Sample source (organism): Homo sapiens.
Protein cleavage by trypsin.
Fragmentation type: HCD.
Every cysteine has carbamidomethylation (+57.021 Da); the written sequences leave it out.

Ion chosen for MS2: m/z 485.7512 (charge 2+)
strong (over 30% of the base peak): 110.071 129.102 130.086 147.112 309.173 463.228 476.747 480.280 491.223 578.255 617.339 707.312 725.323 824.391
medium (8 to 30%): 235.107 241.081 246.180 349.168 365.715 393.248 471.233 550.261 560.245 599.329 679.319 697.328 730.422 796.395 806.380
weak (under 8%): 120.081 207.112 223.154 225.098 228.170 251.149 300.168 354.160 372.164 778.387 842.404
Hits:
- [Gln->pyro-Glu]-QELHSFVK (confidence 99%)
Modifications: cyclisation to pyroglutamate on the N-terminus | Calculated monoisotopic mass: 969.4920 Da | Error: -4.3 ppm | Matched intensity: 96% | Protein's organism: Homo sapiens | Precursor neutral mass: 969.488 Da | Stretches of unproven order: Q1-E2
What each peak is:
m/z 480.280: y4
m/z 147.112: y1
m/z 707.312: b6-H2O
m/z 725.323: b6
m/z 491.223: b4
m/z 130.086: y1-NH3
m/z 309.173: y5^2
m/z 824.391: b7
m/z 129.102: y1-H2O
m/z 578.255: b5
m/z 463.228: a4
m/z 617.339: y5
m/z 110.071: Imm-H
m/z 476.747: precursor-H2O^2
m/z 246.180: y2
m/z 365.715: y6^2
m/z 560.245: b5-H2O
m/z 697.328: a6
m/z 796.395: a7
m/z 393.248: y3
m/z 471.233: HSFV internal
m/z 235.107: SF internal
m/z 241.081: b2
m/z 806.380: b7-H2O
m/z 599.329: y5-H2O
m/z 550.261: a5
m/z 730.422: y6
m/z 300.168: y5-H2O^2
m/z 372.164: HSF internal
m/z 251.149: LH internal
m/z 225.098: HS internal
m/z 120.081: Imm-F
m/z 223.154: LH-CO internal
m/z 207.112: SF-CO internal
m/z 228.170: y2-H2O